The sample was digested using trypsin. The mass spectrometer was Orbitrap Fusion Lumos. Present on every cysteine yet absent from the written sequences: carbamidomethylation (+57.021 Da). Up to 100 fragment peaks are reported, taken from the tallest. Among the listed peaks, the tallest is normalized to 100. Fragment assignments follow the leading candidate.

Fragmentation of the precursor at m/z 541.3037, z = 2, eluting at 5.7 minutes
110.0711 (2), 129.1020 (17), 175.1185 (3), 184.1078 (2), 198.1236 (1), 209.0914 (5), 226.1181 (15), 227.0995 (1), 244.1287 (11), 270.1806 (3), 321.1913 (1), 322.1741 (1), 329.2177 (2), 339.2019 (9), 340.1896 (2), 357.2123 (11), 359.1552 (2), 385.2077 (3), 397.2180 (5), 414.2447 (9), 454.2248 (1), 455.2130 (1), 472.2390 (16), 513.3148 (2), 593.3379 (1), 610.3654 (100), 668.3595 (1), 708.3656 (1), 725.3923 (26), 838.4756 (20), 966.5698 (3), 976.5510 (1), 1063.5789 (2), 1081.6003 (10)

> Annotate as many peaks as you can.
y_1 at 175.1185, b_2-H2O at 226.1181, b_2-NH3 at 227.0995, b_2 at 244.1287, a_3 at 329.2177, b_3-H2O at 339.2019, b_3-NH3 at 340.1896, b_3 at 357.2123, y_4-NH3 at 397.2180, y_4 at 414.2447, b_4-H2O at 454.2248, b_4-NH3 at 455.2130, b_4 at 472.2390, y_5 at 513.3148, y_6-NH3 at 593.3379, y_6 at 610.3654, b_6 at 668.3595, y_7-NH3 at 708.3656, y_7 at 725.3923, y_8 at 838.4756, y_9 at 966.5698, parent at 1081.6003

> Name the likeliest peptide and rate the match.
DKLDPVPAAR
Estimated confidence: almost certain

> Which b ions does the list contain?
b2, b3, b4 and b6.

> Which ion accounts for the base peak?
The peak at m/z 610.3654 belongs to y_6, i.e. the last 6 residues (PVPAAR), charge 1+.

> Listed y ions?
y1, y4, y5, y6, y7, y8 and y9.

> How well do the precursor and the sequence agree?
The error is +0.1 ppm, given a calculated m/z of 541.3037.